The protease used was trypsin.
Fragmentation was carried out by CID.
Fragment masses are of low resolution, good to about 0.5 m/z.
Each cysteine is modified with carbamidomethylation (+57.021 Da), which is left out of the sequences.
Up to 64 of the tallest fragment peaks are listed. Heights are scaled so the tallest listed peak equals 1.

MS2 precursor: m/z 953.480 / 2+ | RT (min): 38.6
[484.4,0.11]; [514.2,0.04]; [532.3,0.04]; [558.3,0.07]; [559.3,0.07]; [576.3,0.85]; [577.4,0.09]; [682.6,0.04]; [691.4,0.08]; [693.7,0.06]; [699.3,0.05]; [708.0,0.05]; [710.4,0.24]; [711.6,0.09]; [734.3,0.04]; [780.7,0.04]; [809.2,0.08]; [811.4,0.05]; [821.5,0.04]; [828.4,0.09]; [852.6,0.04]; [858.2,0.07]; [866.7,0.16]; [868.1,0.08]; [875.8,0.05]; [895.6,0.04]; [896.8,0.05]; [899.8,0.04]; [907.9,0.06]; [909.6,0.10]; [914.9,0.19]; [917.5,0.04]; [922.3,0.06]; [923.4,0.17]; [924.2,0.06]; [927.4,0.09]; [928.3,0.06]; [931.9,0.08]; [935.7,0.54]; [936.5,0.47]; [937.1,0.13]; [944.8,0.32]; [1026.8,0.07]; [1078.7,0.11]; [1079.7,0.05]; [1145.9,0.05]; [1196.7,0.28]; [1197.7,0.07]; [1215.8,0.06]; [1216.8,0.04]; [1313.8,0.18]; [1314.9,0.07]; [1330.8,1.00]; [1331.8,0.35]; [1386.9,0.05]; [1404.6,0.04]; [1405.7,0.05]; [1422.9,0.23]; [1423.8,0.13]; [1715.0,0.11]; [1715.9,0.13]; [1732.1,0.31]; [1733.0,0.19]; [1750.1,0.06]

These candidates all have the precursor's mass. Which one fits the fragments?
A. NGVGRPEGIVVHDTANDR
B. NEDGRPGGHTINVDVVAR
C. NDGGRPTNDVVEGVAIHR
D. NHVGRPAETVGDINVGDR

A fits best.

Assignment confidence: 99%
Labelled peaks:
y5: 576.3
y6: 691.4
y7: 828.4
y8: 927.4
y11: 1196.7
y13: 1422.9
y16²⁺: 868.1
b5: 484.4
b7: 710.4
b11: 1078.7
b12: 1215.8
b13: 1330.8
b16²⁺: 809.2
b17: 1732.1
b17²⁺: 866.7
y5-H2O: 558.3
y5-NH3: 559.3
y7-NH3: 811.4
y8-H2O: 909.6
y13-NH3: 1405.7
b13-NH3: 1313.8
b17-NH3: 1715.0
a7: 682.6
a9: 852.6
precursor-H2O²⁺: 944.8
y5+i: 577.4
b7+i: 711.6
y8+i: 928.3
b11+i: 1079.7
b12+i: 1216.8
b13-NH3+i: 1314.9
b13+i: 1331.8
y13+i: 1423.8
b17-NH3+i: 1715.9
b17+i: 1733.0